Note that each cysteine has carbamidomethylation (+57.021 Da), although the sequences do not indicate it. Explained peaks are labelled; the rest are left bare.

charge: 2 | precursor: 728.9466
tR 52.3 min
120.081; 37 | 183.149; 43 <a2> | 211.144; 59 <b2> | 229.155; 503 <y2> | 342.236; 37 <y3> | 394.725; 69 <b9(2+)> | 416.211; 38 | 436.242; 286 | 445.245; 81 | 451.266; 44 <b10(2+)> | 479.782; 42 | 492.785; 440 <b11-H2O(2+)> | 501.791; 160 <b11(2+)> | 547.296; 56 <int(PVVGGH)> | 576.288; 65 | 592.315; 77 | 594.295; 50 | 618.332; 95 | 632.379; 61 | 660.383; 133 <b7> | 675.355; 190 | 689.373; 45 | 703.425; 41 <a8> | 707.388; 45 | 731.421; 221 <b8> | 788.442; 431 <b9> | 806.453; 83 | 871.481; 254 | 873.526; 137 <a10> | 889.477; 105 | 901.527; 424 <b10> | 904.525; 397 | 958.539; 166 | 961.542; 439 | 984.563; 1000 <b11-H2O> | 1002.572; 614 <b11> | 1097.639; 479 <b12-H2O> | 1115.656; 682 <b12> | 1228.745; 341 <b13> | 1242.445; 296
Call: IPVVGGHAGITILPL
How sure: confident
Modifications: none | Chemical formula: C69H117N17O17 | Monoisotopic mass: 1455.8813 Da | Error: -1.8 ppm | Intensity explained: 67% | Measured neutral mass: 1455.879 Da | Specificity: one end was not made by the enzyme

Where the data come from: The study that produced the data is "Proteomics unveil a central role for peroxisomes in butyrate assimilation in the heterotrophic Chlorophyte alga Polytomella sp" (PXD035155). The sample is from Polytomella sp. SAG 198.80. The sample was digested using trypsin. Acquired on Q Exactive HF.